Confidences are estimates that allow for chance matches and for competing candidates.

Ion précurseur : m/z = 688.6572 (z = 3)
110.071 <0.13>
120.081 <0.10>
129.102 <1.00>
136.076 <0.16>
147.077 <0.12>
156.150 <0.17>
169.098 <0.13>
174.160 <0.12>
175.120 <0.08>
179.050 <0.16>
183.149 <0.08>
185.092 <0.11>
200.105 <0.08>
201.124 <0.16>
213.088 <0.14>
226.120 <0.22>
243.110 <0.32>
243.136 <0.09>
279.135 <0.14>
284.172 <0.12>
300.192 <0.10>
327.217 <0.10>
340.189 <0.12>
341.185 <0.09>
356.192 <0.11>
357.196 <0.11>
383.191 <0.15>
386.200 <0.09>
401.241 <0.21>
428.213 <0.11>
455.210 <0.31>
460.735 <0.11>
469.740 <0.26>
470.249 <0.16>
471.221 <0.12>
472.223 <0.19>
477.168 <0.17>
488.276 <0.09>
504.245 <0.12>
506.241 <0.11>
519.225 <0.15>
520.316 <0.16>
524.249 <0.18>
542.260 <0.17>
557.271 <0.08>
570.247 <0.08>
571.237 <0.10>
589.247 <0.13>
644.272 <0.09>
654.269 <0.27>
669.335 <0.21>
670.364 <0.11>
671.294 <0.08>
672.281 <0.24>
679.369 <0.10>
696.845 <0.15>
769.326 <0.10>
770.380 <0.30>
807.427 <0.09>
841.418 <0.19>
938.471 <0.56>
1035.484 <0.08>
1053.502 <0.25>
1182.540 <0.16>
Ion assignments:
110.071 Imm-H
129.102 y1-H2O
200.105 b2
284.172 y2
340.189 internal-PLE
428.213 b4
460.735 y9-H2O^2
469.740 y9^2
654.269 b6-H2O
669.335 y6
672.281 b6
696.845 y13^2
769.326 b7
770.380 y7
841.418 y8
938.471 y9
1035.484 y10-H2O
1053.502 y10
1182.540 y11
Sequence: QADIEDPLEDPATGDNVHK (confidence 0.99)
Mods: none
Chemical formula: C86H134N24O35
Monoisotopic mass: 2062.9443 Da
Share of listed intensity explained: 42%
Source protein: V-type proton ATPase subunit a (atp6v0a1a, A0A8M2BB25)
Neutral mass: 2062.950 Da
Stretches of unproven order: Q1-A2, D3-I4, E5-D6, G14-V17, H18-K19

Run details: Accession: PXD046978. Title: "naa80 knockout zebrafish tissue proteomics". Sample source (organism): Danio rerio. Conditions of this sample: material: gut; genotype: wild type. enzyme=trypsin. Peptides were fragmented with HCD and the spectra were recorded on Orbitrap Exploris 480.